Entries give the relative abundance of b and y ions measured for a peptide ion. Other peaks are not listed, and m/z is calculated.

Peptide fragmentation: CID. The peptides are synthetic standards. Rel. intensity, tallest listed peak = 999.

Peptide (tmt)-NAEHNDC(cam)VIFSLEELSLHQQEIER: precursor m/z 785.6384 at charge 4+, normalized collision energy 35
273.6477 21 y4(2+)
304.1616 42 y2
313.8263 42 y7(3+)
341.1795 149 b4(2+)
344.2131 128 b1
398.2010 170 b5(2+)
401.7063 64 y6(2+)
415.2502 213 b2
417.2456 64 y3
418.2263 42 y10(3+)
455.7144 383 b6(2+)
461.2405 42 y11(3+)
470.2358 128 y7(2+)
504.2547 106 y12(3+)
526.7778 128 y8(2+)
535.7298 404 b7(2+)
541.9494 85 y13(3+)
544.2928 340 b3
546.2882 106 y4
570.2938 106 y9(2+)
570.9601 340 y14(3+)
585.2640 723 b8(2+)
619.9829 234 y15(3+)
626.8359 170 y10(2+)
641.8060 383 b9(2+)
674.3468 276 y5
681.3517 319 b4
691.3572 319 y11(2+)
715.3402 298 b10(2+)
744.0439 404 y18(3+)
755.8784 255 y12(2+)
758.8563 659 b11(2+)
795.3947 85 b5
802.4053 298 y6
812.4205 255 y13(2+)
815.3983 149 b12(2+)
820.4006 128 y20(3+)
822.7355 64 b19(3+)
855.9365 276 y14(2+)
865.4218 170 b20(3+)
866.0869 106 y21(3+)
879.9196 149 b13(2+)
908.4359 85 b21(3+)
909.1011 213 y22(3+)
910.4216 213 b6
929.4707 872 y15(2+)
932.7801 234 y23(3+)
939.4643 446 y7
944.4409 255 b14(2+)
946.1306 128 b22(3+)
986.0128 999 y16(2+)
989.1448 191 b23(3+)
1000.9829 149 b15(2+)
1035.5470 510 y17(2+)
1044.4989 149 b16(2+)
1052.5483 149 y8
1070.4523 64 b7
1101.0409 298 b17(2+)
1115.5623 234 y18(2+)
1139.5803 213 y9
1169.5206 85 b8
1173.0757 128 y19(2+)
1230.0972 85 y20(2+)
1252.6644 64 y10
1282.6047 21 b9
1297.6290 21 b20(2+)
1298.6267 21 y21(2+)
1381.7070 42 y11

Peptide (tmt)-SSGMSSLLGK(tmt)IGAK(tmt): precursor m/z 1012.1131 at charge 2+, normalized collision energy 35
317.2022 50 b1
376.2757 300 y1
404.2343 60 b2
447.3128 90 y2
461.2557 120 b3
504.3343 569 y3
572.8945 80 y7(2+)
592.2962 220 b4
617.4184 480 y4
629.4366 70 y8(2+)
672.9526 90 y9(2+)
679.3282 200 b5
703.9075 310 b10(2+)
716.4686 50 y10(2+)
760.4495 240 b11(2+)
766.3603 370 b6
781.9888 60 y11(2+)
788.9603 290 b12(2+)
810.4996 250 y12(2+)
824.4788 290 b13(2+)
854.0156 370 y13(2+)
879.4443 569 b7
974.6763 260 y5
992.5284 589 b8
1031.6978 999 y6
1049.5498 140 b9
1144.7819 509 y7
1257.8658 200 y8
1344.8979 190 y9
1406.8077 579 b10
1431.9299 230 y10
1519.8918 430 b11
1562.9705 50 y11
1576.9133 110 b12
1619.9918 150 y12
1647.9504 220 b13
1707.0239 100 y13

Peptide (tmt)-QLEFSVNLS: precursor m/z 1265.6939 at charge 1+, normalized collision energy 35
358.2288 20 b1
471.3128 70 b2
600.3555 250 b3
747.4238 250 b4
834.4559 330 b5
933.5243 330 b6
1047.5673 679 b7
1160.6512 999 b8

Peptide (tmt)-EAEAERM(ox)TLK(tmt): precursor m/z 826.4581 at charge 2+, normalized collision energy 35
359.2128 220 b1
376.2757 589 y1
430.2499 120 b2
447.2756 230 y5(2+)
458.2403 150 b6(2+)
489.3598 250 y2
547.3155 210 y7(2+)
559.2925 390 b3
582.2819 80 b8(2+)
590.4075 80 y3
630.3297 30 b4
638.8239 140 b9(2+)
647.3553 999 y9(2+)
737.4429 370 y4
759.3722 509 b5
893.5440 240 y5
915.4733 170 b6
1062.5087 40 b7
1093.6237 200 y7
1163.5564 90 b8
1222.6663 50 y8
1276.6405 220 b9
1293.7034 110 y9

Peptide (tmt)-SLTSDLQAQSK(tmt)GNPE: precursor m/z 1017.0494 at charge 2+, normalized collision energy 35
430.2863 10 b2
531.3340 10 b3
618.3660 10 b4
733.3929 120 b5
773.4355 519 y5
809.4642 60 b11(2+)
837.9750 40 b12(2+)
846.4770 20 b6
860.4675 40 y6
894.9965 999 b13(2+)
943.5228 50 b14(2+)
974.5356 50 b7
988.5261 20 y7
1045.5728 20 b8
1059.5632 30 y8
1173.6312 30 b9
1187.6218 20 y9
1300.7058 60 y10

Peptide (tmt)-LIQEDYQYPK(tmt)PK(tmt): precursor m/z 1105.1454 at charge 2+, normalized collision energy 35
343.2543 80 b1
376.2757 20 y1
456.3383 130 b2
473.3285 460 y2
584.3969 90 b3
691.4158 90 y7(2+)
713.4395 110 b4
748.9293 40 y8(2+)
813.4506 30 y9(2+)
828.4664 799 b5
830.5864 90 y3
868.9848 260 b10(2+)
877.4799 50 y10(2+)
917.5112 30 b11(2+)
927.6392 999 y4
934.0219 140 y11(2+)
991.5298 150 b6
1090.7025 230 y5
1119.5884 390 b7
1218.7611 80 y6
1282.6517 669 b8
1379.7045 20 b9
1381.8243 599 y7
1496.8513 160 y8
1625.8939 100 y9
1736.9624 370 b10
1753.9525 100 y10
1834.0151 10 b11
1867.0366 70 y11